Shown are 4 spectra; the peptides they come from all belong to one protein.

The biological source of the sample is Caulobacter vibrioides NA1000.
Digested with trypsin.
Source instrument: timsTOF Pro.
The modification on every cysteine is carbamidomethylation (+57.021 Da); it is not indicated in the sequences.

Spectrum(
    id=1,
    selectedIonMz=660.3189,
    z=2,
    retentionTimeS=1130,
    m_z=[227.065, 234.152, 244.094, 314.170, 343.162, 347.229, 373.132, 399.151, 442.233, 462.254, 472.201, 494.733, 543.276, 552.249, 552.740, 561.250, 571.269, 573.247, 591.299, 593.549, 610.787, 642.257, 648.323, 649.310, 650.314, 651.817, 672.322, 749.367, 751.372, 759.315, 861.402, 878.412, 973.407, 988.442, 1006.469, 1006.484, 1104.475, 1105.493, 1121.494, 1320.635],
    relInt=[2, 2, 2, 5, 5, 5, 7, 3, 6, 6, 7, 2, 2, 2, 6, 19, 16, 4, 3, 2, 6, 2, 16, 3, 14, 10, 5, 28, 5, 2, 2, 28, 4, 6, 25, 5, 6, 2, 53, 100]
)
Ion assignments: {"y_3 +LSK": 347.229, "y_4 +D": 462.254, "y_5 +E": 591.299, "y_6 +G": 648.323, "y_7 +T": 749.367, "y_8 +E": 878.412, "y_9 +Q": 1006.469, "y_10 +D": 1121.494, "y_10^2": 561.250, "y_11^2 +V": 610.787, "b_3 +VVD": 314.170, "b_4 +Q": 442.233, "b_5 +E": 571.269, "b_6 +T": 672.322, "b_9 +GED": 973.407, "y_9-18": 988.442, "y_9-18^2": 494.733, "y_10-17": 1104.475, "y_10-18^2": 552.249, "y_10-17^2": 552.740, "a_5": 543.276, "precursor-17^2": 651.817, "int. DQ": 244.094, "int. VDQ": 343.162, "int. DQE": 373.132, "int. VDQE": 472.201}
Rank 1: VVDQETGEDLSK
P(correct): 0.99
Not ruled out: none

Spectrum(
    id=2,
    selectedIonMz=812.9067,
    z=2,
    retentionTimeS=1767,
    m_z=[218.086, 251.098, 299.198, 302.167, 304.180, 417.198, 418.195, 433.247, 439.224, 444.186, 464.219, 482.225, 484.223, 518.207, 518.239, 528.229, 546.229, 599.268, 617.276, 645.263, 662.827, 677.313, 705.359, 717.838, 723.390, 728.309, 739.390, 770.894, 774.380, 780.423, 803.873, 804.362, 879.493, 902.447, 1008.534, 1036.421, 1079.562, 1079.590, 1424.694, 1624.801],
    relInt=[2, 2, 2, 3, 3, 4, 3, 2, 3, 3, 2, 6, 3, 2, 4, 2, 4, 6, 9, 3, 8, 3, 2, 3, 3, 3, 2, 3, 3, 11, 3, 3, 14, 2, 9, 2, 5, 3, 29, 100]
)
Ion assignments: {"y_4": 482.225, "y_6 +KI": 723.390, "y_7 +G": 780.423, "y_8 +V": 879.493, "y_9 +E": 1008.534, "y_10 +A": 1079.562, "y_13 +TDE": 1424.694, "b_3 +SIT": 302.167, "b_4 +D": 417.198, "b_6 +EA": 617.276, "y_4-18": 464.219, "b_5-18": 528.229, "b_6-18": 599.268, "b_7-18": 728.309, "precursor": 1624.801}
Rank 1: SITDEAEVGKIYDGK
P(correct): 0.99
Not ruled out: none

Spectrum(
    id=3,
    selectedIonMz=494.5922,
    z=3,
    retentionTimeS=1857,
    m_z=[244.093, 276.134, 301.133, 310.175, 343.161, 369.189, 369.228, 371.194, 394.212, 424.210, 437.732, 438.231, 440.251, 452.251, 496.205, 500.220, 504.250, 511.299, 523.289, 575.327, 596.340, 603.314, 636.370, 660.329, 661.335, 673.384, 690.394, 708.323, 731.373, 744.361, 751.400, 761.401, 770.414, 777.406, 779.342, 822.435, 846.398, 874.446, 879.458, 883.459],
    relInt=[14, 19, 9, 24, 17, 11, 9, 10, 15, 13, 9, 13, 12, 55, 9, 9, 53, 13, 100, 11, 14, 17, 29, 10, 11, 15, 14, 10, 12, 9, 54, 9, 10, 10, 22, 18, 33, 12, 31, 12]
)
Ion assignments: {"y_2 +YK": 310.175, "y_4 +AA": 452.251, "y_5 +A": 523.289, "y_6 +I": 636.370, "y_7 +D": 751.400, "y_8 +A": 822.435, "y_9 +G": 879.458, "b_2 +M[Oxidation]K": 276.134, "b_4 +DL": 504.250, "b_5 +V": 603.314, "b_6 +G": 660.329, "b_7 +A": 731.373, "b_8 +D": 846.398, "b_4-64": 440.251, "b_6-64": 596.340, "int. GAD": 244.093, "int. VGAD": 343.161, "int. ADIA": 371.194}
Rank 1: M[Oxidation]KDLVGADIAAAYK
P(correct): 0.99
Not ruled out: none

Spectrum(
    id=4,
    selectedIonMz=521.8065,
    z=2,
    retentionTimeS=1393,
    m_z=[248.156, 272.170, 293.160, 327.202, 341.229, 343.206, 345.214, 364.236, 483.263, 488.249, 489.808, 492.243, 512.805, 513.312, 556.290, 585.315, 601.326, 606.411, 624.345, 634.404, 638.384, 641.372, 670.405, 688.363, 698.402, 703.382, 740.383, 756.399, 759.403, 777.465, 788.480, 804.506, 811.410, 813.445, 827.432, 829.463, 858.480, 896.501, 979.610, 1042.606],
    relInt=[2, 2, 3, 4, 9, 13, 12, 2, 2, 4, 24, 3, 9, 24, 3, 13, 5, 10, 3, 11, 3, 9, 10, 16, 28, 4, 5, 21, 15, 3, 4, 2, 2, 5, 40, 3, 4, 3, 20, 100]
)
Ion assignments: {"y_2 +TK": 248.156, "y_3 +P": 345.214, "y_7": 858.480, "b_3 +ALR": 341.229, "b_5 +PM[Oxidation]": 585.315, "b_5^2": 293.160, "b_6 +L": 698.402, "b_8 +PT": 896.501, "y_3-18": 327.202, "y_6-64": 638.384, "b_6-64": 634.404, "a_6": 670.405, "precursor-64^2": 489.808, "precursor-18^2": 512.805, "precursor": 1042.606}
Rank 1: ALRPM[Oxidation]LPTK
P(correct): 0.99
Not ruled out: none
Likely also present: TLADQGIAPR [z=2] - y_2 272.170, y_3 343.206, y_5 513.312, y_6 641.372, y_7 756.399, y_8 827.432

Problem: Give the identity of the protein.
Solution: Polyribonucleotide nucleotidyltransferase (pnp, B8GWZ0).

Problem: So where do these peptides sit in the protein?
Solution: MKDLVGADIAAAYK (245-258), ALRPMLPTK (412-420), SITDEAEVGKIYDGK (616-630), VVDQETGEDLSK (693-704).

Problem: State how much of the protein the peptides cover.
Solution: 50 of 712 residues, which is 7%.